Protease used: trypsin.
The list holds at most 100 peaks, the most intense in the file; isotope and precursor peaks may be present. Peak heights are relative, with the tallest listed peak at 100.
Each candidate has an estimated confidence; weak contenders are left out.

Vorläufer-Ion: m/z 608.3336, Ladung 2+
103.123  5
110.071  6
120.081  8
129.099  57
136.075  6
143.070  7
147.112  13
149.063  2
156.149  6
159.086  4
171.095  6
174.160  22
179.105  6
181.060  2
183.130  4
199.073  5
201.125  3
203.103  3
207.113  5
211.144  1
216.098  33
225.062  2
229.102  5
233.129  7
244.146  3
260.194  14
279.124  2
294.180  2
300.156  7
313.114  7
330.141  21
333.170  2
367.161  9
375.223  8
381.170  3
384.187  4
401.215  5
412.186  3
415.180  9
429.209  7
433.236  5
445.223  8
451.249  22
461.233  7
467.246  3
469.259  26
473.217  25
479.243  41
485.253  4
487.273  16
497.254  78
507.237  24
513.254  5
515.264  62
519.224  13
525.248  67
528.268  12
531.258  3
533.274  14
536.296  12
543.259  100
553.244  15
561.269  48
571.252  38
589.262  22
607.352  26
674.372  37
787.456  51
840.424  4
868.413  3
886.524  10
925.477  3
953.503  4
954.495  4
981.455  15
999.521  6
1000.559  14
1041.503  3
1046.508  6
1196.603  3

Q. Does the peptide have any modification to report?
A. Nope.

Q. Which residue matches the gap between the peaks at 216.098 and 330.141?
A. Peak-to-peak difference 114.043; matches asparagine (N), residue mass 114.043.

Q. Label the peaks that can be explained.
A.
* 147.112 = y1 +K
* 260.194 = y2 +I
* 375.223 = y3 +D
* 674.372 = y6 +GEI
* 787.456 = y7 +I
* 886.524 = y8 +V
* 1000.559 = y9 +N
* 216.098 = b2 +TN
* 330.141 = b3 +N
* 429.209 = b4 +V
* 199.073 = b2-NH3
* 313.114 = b3-NH3
* 412.186 = b4-NH3
* 401.215 = a4

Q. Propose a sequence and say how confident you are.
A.
  TNNVIGEIDIK (prob. 0.99)

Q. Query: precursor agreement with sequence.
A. Calculation gives m/z 608.3326, hence an error of +1.6 ppm.

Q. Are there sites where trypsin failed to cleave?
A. There are none.